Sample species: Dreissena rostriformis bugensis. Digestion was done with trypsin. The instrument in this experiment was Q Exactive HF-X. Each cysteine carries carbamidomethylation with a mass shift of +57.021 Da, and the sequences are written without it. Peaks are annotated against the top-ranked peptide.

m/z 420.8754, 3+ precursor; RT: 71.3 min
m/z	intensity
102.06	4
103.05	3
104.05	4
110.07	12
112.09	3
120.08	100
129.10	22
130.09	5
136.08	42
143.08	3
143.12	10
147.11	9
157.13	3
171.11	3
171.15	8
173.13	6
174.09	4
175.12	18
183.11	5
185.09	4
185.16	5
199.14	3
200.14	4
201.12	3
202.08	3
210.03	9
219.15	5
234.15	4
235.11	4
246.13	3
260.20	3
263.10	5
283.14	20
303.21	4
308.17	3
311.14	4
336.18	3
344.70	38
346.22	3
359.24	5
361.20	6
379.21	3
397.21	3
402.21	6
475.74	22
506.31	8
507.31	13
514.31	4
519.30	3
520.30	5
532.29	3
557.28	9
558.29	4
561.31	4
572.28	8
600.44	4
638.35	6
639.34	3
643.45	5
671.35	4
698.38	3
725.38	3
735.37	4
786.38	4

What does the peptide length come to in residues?
10 amino acid residues.

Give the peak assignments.
112.09 [immonium R-NH3]; 120.08 [immonium F]; 136.08 [immonium Y]; 174.09 [int SN-CO]; 175.12 [y1]; 202.08 [int SN]; 235.11 [int FD-CO]; 263.10 [int FD]; 283.14 [a2]; 311.14 [b2]; 336.18 [y6-NH3 2+]; 344.70 [y6 2+]; 402.21 [y7 2+]; 475.74 [y8 2+]; 557.28 [y9 2+]; 671.35 [y6-NH3]; 786.38 [y7-NH3]

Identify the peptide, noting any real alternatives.
FYFDVGSNRR, probability 99%

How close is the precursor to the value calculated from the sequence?
-0.3 ppm, based on a calculated m/z of 420.8755.

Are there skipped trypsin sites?
1, on the C-terminal side of R9.